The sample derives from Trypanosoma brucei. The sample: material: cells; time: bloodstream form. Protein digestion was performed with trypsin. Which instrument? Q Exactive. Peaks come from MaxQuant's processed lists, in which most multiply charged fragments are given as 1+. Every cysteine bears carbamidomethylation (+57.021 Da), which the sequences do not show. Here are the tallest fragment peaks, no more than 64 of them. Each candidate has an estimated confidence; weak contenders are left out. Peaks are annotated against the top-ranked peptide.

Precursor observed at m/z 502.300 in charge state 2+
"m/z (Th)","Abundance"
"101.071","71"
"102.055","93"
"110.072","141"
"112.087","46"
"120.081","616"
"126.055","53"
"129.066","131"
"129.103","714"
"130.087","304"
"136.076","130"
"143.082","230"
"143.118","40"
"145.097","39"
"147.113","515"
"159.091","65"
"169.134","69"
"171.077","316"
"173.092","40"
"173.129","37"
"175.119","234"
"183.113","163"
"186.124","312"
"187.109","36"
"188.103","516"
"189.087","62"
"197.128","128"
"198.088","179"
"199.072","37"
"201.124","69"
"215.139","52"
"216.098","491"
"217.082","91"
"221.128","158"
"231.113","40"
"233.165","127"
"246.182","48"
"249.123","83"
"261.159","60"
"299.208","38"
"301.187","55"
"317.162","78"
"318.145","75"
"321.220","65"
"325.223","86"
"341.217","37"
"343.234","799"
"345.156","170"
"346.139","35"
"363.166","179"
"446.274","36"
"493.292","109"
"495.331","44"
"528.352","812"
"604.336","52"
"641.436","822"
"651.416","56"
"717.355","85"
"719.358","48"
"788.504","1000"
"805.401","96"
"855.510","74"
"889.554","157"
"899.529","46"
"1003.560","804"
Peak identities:
mz,ion
120.081,imm(F)
129.103,y_1-H2O
130.087,y_1-NH3
147.113,y_1
169.134,internal PV-CO
186.124,internal GK
188.103,a_2
197.128,internal PV
198.088,b_2-H2O
199.072,b_2-NH3
216.098,b_2
221.128,internal TF-CO
231.113,internal TF-H2O
233.165,internal FI-CO
246.182,y_2
249.123,internal TF
261.159,internal FI
299.208,internal IGK
321.220,y_6^2+
325.223,y_3-H2O
343.234,y_3
345.156,b_3-H2O
346.139,b_3-NH3
363.166,b_3
446.274,internal FIGK
493.292,parent-H2O^2+
528.352,y_5
641.436,y_6
788.504,y_7
889.554,y_8
Candidates:
#1 NTFIGKPVK (99%)
Modifications: none | Elemental formula: C47H78N12O12 | Intensity explained: 70% | Bond coverage: 7 of 8 | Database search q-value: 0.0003 | Measured neutral mass: 1002.585 Da | Residues the ladder does not order: G5-K6